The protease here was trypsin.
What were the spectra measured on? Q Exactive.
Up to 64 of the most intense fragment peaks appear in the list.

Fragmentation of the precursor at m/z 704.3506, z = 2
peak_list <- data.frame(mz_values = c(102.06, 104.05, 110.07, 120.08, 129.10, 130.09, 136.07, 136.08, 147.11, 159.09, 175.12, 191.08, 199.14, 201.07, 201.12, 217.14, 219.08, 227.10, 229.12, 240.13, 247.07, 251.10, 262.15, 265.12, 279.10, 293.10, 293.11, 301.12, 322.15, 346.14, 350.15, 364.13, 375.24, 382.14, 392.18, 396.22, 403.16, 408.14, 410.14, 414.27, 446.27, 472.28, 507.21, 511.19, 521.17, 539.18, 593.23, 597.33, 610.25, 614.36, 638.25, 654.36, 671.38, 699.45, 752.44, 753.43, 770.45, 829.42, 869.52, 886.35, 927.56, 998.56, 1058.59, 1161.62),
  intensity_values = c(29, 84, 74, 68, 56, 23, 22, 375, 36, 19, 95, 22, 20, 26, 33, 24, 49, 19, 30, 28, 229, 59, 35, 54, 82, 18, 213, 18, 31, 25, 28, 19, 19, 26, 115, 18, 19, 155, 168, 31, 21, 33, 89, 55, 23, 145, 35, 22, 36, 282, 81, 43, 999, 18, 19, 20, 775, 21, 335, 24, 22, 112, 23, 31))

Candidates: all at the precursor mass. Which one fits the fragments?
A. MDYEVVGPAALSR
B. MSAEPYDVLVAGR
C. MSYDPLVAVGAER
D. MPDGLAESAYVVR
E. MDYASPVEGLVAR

A; MDYEVVGPAALSR. Number of matched b and y ions: 14 for A, 2 for B, 3 for C, 1 for D and 5 for E.

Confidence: 99%
Peaks accounted for: 102.06 -> immonium E; 104.05 -> immonium M; 136.08 -> immonium Y; 175.12 -> y1; 199.14 -> int. VV; 201.12 -> int. LS; 219.08 -> a2; 229.12 -> int. EV; 240.13 -> int. PAA; 247.07 -> b2; 251.10 -> int. DY-CO; 262.15 -> y2; 265.12 -> int. YE-CO; 279.10 -> int. DY; 293.11 -> int. YE; 375.24 -> y3; 382.14 -> a3; 392.18 -> int. YEV; 408.14 -> int. DYE; 410.14 -> b3; 446.27 -> y4; 507.21 -> int. DYEV; 511.19 -> a4; 521.17 -> b4-H2O; 539.18 -> b4; 597.33 -> y6-NH3; 610.25 -> a5; 614.36 -> y6; 638.25 -> b5; 654.36 -> y7-NH3; 671.38 -> y7; 752.44 -> y8-H2O; 753.43 -> y8-NH3; 770.45 -> y8; 869.52 -> y9; 998.56 -> y10; 1161.62 -> y11